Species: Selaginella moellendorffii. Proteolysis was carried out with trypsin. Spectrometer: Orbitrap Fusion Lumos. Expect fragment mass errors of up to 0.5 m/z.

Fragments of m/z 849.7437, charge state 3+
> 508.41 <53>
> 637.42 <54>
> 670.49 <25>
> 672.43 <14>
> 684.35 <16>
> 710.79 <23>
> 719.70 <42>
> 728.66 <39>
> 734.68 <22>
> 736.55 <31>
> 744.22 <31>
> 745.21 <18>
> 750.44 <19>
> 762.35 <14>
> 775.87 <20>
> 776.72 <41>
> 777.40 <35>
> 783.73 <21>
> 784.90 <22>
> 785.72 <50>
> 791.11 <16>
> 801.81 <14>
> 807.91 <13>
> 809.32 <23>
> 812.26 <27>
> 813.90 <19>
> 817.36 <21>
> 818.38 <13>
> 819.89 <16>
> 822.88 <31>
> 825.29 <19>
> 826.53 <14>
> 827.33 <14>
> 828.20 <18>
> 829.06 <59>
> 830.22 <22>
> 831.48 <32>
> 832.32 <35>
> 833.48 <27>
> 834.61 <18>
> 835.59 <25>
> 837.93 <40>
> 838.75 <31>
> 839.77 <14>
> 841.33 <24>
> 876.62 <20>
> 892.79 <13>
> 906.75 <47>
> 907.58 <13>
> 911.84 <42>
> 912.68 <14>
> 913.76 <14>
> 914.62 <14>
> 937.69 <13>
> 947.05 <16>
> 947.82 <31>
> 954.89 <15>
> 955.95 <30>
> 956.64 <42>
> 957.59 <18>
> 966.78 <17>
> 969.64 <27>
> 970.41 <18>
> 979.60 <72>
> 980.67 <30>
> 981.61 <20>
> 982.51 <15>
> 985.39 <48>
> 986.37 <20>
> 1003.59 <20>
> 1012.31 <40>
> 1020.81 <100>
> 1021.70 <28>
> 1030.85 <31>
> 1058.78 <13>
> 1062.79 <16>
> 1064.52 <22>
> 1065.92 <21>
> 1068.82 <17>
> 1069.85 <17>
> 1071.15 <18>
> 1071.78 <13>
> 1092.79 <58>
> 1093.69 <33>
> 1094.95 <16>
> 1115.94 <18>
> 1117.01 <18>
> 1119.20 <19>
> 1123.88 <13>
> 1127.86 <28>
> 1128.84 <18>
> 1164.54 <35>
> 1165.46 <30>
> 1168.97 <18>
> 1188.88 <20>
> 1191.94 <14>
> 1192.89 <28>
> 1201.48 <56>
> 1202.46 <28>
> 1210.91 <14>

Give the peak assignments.
mz,ion
508.41,y4
637.42,y5 +E
736.55,y6 +V
979.60,y8 +DQ
1092.79,y9 +L
728.66,b14++
906.75,b17++ +LDQ
955.95,b18++ +V
1020.81,b19++ +E
1071.15,b20++ +T
1127.86,b21++ +L
1201.48,b22++ +M(+15.99)
980.67,y8 M+1
1093.69,y9 M+1

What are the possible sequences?
VKEDNPDDGGIESVLDQVETLM(+15.99)K, 0.99

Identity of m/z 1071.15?
The peak at m/z 1071.15 belongs to b20++, i.e. the first 20 residues (VKEDNPDDGGIESVLDQVET), charge 2+.